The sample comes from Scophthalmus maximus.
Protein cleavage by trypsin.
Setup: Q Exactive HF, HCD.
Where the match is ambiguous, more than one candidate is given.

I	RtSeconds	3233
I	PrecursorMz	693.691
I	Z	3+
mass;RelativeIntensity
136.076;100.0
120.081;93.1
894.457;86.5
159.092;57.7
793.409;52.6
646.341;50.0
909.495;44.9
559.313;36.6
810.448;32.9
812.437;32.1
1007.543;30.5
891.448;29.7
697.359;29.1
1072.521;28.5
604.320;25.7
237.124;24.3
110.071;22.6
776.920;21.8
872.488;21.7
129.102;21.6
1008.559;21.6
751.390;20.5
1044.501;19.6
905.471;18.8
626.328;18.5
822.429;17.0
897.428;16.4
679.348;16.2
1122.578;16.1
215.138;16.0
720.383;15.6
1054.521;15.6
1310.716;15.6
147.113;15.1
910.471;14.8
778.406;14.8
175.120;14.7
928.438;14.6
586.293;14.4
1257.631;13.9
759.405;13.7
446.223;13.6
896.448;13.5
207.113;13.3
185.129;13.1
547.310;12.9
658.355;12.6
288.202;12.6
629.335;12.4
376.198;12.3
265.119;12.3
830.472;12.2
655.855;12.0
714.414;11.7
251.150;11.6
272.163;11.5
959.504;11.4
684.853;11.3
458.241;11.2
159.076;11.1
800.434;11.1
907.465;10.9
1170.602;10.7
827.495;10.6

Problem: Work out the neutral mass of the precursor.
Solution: Evaluating 3 × (m/z − 1.00728) gives 2078.051 Da.

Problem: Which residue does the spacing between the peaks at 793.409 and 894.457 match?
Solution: A difference of 101.048 is observed; it matches threonine (T), residue mass 101.048.

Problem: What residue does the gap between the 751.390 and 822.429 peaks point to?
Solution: The peaks are 71.039 apart, matching alanine (A) with residue mass 71.037.

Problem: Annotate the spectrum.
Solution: 147.113 y1 +K, 559.313 y5, 646.341 y6 +S, 793.409 y7 +F, 894.457 y8 +T, 1007.543 y9 +L, 1170.602 y10 +Y, 1257.631 y11 +S, 251.150 b2 +IH, 604.320 b6, 751.390 b7 +F, 376.198 b7^2, 822.429 b8 +A, 1072.521 b10 +SY, 129.102 y1-H2O, 891.448 b9-H2O, 446.223 b9-H2O^2, 215.138 int. LT, 110.071 Imm-H, 120.081 Imm-F, 136.076 Imm-Y

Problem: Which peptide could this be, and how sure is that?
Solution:
1. IHAGPQFASYLTFSPSEVK - 99%
Further peaks fit a co-eluting peptide: SALWALEGGTSVVIASGTHPK/3 at m/z 694.37, with 159.076 b2, 458.241 b4, 626.328 y6, 697.359 y7, 810.448 y8